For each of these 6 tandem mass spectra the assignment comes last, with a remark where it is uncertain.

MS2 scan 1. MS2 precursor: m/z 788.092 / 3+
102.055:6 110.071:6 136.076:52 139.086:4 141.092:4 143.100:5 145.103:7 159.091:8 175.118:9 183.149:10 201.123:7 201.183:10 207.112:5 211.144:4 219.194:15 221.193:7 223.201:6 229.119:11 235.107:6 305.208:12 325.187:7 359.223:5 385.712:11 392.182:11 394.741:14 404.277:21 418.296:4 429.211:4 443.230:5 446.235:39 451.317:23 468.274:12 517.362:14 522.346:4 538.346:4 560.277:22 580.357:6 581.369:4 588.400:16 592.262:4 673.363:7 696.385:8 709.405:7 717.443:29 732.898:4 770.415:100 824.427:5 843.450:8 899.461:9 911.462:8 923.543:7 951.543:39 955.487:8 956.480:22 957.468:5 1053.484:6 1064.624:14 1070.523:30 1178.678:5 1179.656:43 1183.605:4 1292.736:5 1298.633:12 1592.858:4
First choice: [iTRAQ8plex]-VLAEAYLDINGQ[Deamidated]PINPSSR
Estimated confidence: high
Modified residues: an iTRAQ 8-plex tag on the N-terminus and deamidation on Q12
Observed mass: 2361.254 Da
Order not shown by the fragments: A5-Y6, P16-S18
Marked peaks: 175.118 is y1 +R; 446.235 is y4 +PSS; 560.277 is y5 +N; 673.363 is y6 +I; 770.415 is y7 +P; 385.712 is y7^2; 899.461 is y8 +Q[Deamidated]; 956.480 is y9 +G; 1070.523 is y10 +N; 1183.605 is y11 +I; 1298.633 is y12 +D; 404.277 is b1 +[iTRAQ8plex]-V; 517.362 is b2 +L; 588.400 is b3 +A; 717.443 is b4 +E; 951.543 is b6 +AY; 1064.624 is b7 +L; 1179.656 is b8 +D; 1292.736 is b9 +I; 1592.858 is b12 +NGQ[Deamidated]; 429.211 is y4-NH3; 1053.484 is y10-NH3; 923.543 is a6; 183.149 is int PI-CO; 201.123 is int LD-CO; 207.112 is int AY-CO; 211.144 is int PI; 229.119 is int LD; 235.107 is int AY; 325.187 is int PIN; 392.182 is int YLD; 102.055 is E immonium; 136.076 is Y immonium

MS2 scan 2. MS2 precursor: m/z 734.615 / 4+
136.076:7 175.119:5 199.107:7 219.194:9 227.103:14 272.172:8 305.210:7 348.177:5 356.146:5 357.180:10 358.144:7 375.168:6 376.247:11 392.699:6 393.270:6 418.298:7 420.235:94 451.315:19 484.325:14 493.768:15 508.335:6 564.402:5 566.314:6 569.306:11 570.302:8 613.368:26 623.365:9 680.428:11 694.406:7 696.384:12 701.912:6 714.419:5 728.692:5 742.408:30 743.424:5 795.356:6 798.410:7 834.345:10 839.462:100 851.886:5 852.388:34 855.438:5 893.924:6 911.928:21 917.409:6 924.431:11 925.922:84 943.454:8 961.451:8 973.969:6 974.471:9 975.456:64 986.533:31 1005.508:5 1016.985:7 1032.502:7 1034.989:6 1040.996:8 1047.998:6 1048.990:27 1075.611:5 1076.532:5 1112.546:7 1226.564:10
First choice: [iTRAQ8plex]-AW[Trp->Kynurenin]M[Oxidation]AAQDQPHENFVFPEEVLPR
Estimated confidence: high
Modified residues: an iTRAQ 8-plex tag on the N-terminus, oxidation to kynurenine on W2 and oxidation on M3
Observed mass: 2934.431 Da
Order not shown by the fragments: M3-A4, Q6-Q8, P9-E11, V19-L20
Marked peaks: 175.119 is y1 +R; 272.172 is y2 +P; 484.325 is y4 +VL; 613.368 is y5 +E; 742.408 is y6 +E; 839.462 is y7 +P; 420.235 is y7^2; 986.533 is y8 +F; 493.768 is y8^2; 1040.996 is y17^2; 1076.532 is y18^2 +A; 376.247 is b1 +[iTRAQ8plex]-A; 566.314 is b2 +W[Trp->Kynurenin]; 855.438 is b5 +M[Oxidation]AA; 1226.564 is b8 +QDQ; 795.356 is b11^2 +PHE; 852.388 is b12^2 +N; 925.922 is b13^2 +F; 975.456 is b14^2 +V; 1048.990 is b15^2 +F; 798.410 is y13-NH3^2; 1032.502 is y17-NH3^2; 917.409 is b13-NH3^2; 199.107 is int PE-CO; 227.103 is int PE; 356.146 is int PEE; 305.210 is tag ion

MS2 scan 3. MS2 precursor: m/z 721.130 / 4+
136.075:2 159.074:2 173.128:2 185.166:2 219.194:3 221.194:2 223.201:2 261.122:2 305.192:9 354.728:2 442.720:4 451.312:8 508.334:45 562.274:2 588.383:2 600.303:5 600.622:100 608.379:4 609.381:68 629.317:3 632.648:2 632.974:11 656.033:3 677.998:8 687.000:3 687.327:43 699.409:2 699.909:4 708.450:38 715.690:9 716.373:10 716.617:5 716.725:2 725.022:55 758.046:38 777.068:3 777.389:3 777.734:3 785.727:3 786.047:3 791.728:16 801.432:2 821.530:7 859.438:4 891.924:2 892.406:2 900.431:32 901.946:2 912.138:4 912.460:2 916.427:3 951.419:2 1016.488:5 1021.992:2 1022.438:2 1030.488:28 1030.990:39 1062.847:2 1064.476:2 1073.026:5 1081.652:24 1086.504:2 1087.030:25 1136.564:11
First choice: [iTRAQ8plex]-GYFEDRRPSSNADPYIVTGK[iTRAQ8plex] picked at isotope +1
Estimated confidence: high
Modified residues: an iTRAQ 8-plex tag on the N-terminus and an iTRAQ 8-plex tag on K20
Observed mass: 2880.491 Da (M+1 peak)
Order not shown by the fragments: G1-D5, R6-A12
Marked peaks: 451.312 is y1 +K[iTRAQ8plex]; 508.334 is y2 +G; 609.381 is y3 +T; 305.192 is y3^2; 708.450 is y4 +V; 354.728 is y4^2; 821.530 is y5 +I; 1081.652 is y7 +PY; 916.427 is b5; 562.274 is b12^3; 900.431 is b13^2 +D; 600.622 is b13^3; 632.974 is b14^3 +P; 1030.488 is b15^2 +Y; 687.327 is b15^3; 1087.030 is b16^2 +I; 725.022 is b16^3; 1136.564 is b17^2 +V; 758.046 is b17^3; 791.728 is b18^3 +T; 891.924 is b13-NH3^2; 716.373 is p-H2O^4; 716.617 is p-NH3^4; 159.074 is int TG; 261.122 is int PY; 136.075 is Y immonium; 1030.990 is b15^2 isotope

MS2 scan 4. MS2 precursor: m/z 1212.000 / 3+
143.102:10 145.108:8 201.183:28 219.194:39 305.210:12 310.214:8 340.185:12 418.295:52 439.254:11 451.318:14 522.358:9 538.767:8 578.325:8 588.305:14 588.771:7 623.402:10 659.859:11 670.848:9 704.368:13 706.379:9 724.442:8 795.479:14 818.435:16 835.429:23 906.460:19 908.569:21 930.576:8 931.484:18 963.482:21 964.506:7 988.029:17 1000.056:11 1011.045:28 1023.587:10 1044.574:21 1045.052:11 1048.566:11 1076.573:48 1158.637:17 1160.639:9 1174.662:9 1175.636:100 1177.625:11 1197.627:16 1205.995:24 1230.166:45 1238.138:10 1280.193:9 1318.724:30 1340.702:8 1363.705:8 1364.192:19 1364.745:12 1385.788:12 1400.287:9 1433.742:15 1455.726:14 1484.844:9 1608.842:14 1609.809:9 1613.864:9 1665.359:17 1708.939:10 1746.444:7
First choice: [iTRAQ8plex]-IC[Carbamidomethyl]QEAGLVPIVEPEILIDGTHDLATTAK[iTRAQ8plex] with a sodium ion in place of a proton (+21.982 Da); the site is not settled
Estimated confidence: high
Observed mass: 3632.978 Da
Marked peaks: 451.318 is y1 +K[iTRAQ8plex]; 522.358 is y2 +A; 623.402 is y3 +T; 724.442 is y4 +T; 795.479 is y5 +A; 908.569 is y6 +L; 1023.587 is y7 +D; 1160.639 is y8 +H; 1318.724 is y10 +GT; 659.859 is y10^2; 1433.742 is y11 +D; 1011.045 is y16^2; 1230.166 is y20^2; 1364.745 is y23^2 +GLV; 1400.287 is y24^2 +A; 1608.842 is y27^2 +C[Carbamidomethyl]QE; 418.295 is b1 +[iTRAQ8plex]-I; 578.325 is b2 +C[Carbamidomethyl]; 706.379 is b3 +Q; 835.429 is b4 +E; 906.460 is b5 +A; 963.482 is b6 +G; 1076.573 is b7 +L; 1175.636 is b8 +V; 1385.788 is b10 +PI; 1484.844 is b11 +V; 1613.864 is b12 +E; 1363.705 is b22^2; 1048.566 is a7; 1205.995 is p-H2O^3; 310.214 is int LVP; 439.254 is int PIVE; 305.210 is tag ion

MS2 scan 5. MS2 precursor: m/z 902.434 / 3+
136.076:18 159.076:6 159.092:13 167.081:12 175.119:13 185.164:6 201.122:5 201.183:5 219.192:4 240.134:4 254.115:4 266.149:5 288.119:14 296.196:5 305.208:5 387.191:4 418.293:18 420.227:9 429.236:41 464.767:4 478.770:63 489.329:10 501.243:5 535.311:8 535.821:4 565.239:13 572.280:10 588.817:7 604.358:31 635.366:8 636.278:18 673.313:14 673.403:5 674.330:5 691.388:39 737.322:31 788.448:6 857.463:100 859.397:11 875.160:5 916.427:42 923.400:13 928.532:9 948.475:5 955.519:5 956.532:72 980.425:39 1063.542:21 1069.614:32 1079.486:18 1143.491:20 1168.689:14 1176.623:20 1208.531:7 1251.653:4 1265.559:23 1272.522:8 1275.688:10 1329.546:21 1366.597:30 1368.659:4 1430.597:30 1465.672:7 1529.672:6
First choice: unknown
Observed mass: 2704.280 Da

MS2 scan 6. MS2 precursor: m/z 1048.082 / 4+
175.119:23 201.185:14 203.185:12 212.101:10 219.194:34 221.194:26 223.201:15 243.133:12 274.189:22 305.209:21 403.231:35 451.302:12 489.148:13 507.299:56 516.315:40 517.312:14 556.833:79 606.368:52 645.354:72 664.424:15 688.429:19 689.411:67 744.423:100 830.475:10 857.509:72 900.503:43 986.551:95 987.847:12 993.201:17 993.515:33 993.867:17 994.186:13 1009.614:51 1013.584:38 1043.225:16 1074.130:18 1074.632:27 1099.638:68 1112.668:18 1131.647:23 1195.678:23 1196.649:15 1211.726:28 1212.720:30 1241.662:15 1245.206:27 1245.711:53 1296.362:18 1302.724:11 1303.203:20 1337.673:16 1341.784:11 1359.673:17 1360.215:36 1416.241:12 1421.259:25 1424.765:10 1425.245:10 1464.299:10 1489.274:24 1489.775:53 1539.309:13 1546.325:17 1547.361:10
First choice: [iTRAQ8plex]-Q[Deamidated]VGVPNIVVFLNK[iTRAQ8plex]EDQVDDEELLELVELEVR
Estimated confidence: moderate
Could also be: [iTRAQ8plex]-QVGVPN[Deamidated]IVVFLNK[iTRAQ8plex]EDQVDDEELLELVELEVR (very low)
Observed mass: 4188.299 Da
Marked peaks (first sequence): 175.119 is y1 +R; 274.189 is y2 +V; 403.231 is y3 +E; 516.315 is y4 +L; 645.354 is y5 +E; 744.423 is y6 +V; 857.509 is y7 +L; 986.551 is y8 +E; 1099.638 is y9 +L; 1212.720 is y10 +L; 1341.784 is y11 +E; 1416.241 is y21^2; 1489.775 is y22^2 +F; 993.515 is y22^3; 1539.309 is y23^2 +V; 689.411 is b4; 900.503 is b6 +PN; 1013.584 is b7 +I; 1112.668 is b8 +V; 1211.726 is b9 +V; 1009.614 is b13^2; 1074.130 is b14^2 +E; 1131.647 is b15^2 +D; 1195.678 is b16^2 +Q; 1245.206 is b17^2 +V; 1302.724 is b18^2 +D; 1360.215 is b19^2 +D; 1424.765 is b20^2 +E; 1489.274 is b21^2 +E; 212.101 is int PN; 243.133 is int EL; 489.148 is int DDEE; 305.209 is tag ion; 1074.632 is b14^2 isotope; 1245.711 is b17^2 isotope

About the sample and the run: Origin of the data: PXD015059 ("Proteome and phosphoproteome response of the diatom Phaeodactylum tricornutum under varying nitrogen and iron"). The sample originates from Phaeodactylum tricornutum. The digestion used trypsin. What were the spectra measured on? LTQ Orbitrap Velos.